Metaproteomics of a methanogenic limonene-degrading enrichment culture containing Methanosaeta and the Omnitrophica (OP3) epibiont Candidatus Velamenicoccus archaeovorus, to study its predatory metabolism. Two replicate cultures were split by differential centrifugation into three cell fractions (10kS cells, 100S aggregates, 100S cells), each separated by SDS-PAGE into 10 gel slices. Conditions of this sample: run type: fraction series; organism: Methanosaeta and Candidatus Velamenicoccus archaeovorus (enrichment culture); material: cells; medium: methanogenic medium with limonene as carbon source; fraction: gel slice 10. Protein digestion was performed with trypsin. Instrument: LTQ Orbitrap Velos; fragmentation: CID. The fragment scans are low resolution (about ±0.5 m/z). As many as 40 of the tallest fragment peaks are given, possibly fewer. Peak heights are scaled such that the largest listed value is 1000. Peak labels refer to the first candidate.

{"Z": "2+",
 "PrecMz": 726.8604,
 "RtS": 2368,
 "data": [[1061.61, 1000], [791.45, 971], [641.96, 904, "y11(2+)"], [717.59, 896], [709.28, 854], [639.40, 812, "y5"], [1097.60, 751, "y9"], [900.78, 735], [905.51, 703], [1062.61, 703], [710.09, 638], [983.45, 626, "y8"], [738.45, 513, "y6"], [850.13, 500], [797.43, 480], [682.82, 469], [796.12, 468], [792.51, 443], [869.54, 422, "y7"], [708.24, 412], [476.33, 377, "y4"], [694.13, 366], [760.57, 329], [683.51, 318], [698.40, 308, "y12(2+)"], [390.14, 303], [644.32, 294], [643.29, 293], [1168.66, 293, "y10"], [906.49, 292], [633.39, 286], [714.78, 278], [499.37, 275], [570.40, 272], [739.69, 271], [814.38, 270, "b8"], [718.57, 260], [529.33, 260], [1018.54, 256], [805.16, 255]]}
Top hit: GLNANNMVYETVK
ID confidence: 99%
PTMs: none
Precursor mass error: -1.1 ppm
Cleavages seen: 9 of 12
Peptide ends: one end was not made by the enzyme
Order not fixed by the main ion series: E10-K13